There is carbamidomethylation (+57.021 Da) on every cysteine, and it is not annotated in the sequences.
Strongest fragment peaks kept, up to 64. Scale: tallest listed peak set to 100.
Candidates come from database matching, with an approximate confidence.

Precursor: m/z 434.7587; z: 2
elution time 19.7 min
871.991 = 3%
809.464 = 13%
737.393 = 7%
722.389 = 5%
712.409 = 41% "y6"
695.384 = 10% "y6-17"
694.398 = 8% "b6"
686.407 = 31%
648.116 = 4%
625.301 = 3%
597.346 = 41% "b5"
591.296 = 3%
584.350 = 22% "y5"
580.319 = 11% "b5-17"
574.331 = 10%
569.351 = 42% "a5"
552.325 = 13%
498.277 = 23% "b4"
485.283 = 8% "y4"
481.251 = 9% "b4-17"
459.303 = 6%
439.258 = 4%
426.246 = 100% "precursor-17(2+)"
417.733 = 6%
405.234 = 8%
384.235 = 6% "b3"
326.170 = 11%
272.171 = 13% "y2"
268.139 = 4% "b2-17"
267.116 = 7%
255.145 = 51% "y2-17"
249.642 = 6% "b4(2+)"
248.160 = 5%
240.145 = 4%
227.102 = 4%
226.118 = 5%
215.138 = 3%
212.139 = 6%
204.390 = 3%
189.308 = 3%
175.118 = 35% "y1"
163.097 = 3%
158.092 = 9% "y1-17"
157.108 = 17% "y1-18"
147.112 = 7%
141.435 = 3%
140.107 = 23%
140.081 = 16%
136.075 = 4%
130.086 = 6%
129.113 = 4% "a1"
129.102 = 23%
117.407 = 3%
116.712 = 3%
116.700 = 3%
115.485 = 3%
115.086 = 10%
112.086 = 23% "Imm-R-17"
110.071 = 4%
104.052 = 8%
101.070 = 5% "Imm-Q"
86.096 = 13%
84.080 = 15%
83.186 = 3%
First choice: RQVNVPR
Estimated probability: 99%
Lower-ranked matches: none
Error: -1.2 ppm | Explained intensity: 61% | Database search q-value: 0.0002 | Peptide ends: one end was not made by the enzyme

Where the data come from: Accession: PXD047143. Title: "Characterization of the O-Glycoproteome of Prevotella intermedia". The sample was prepared from Prevotella intermedia ATCC 25611 = DSM 20706. Recorded for this sample: strain: ATCC 25611. Proteolysis: trypsin. Mass spectrometer used: Orbitrap Fusion Lumos.